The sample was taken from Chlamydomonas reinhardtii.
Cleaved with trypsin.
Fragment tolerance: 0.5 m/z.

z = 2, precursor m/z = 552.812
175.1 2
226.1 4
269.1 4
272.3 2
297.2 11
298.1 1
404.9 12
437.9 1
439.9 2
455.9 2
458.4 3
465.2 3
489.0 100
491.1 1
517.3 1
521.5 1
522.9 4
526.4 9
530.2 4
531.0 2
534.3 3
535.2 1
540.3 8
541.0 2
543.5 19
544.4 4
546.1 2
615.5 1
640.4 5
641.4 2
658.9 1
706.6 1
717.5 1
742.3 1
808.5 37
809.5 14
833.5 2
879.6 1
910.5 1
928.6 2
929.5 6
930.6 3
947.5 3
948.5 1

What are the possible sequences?
GAPAPAPSAIPR
Est. probability: 99%

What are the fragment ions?
m/z 175.1: y1
m/z 640.4: y6
m/z 808.5: y8
m/z 404.9: y8^2
m/z 489.0: y10^2
m/z 226.1: b3
m/z 297.2: b4
m/z 465.2: b6
m/z 833.5: b10
m/z 930.6: b11
m/z 526.4: y5-NH3
m/z 269.1: a4
m/z 534.3: a7
m/z 641.4: y6 iso1
m/z 809.5: y8 iso1

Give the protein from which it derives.
VLRF1 domain-containing protein (CHLRE_07g325715v5, A0A2K3DJD0), residues 169 to 180.

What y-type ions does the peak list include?
y1, y6, y8 and y10.

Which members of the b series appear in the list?
b3, b4, b6, b10 and b11.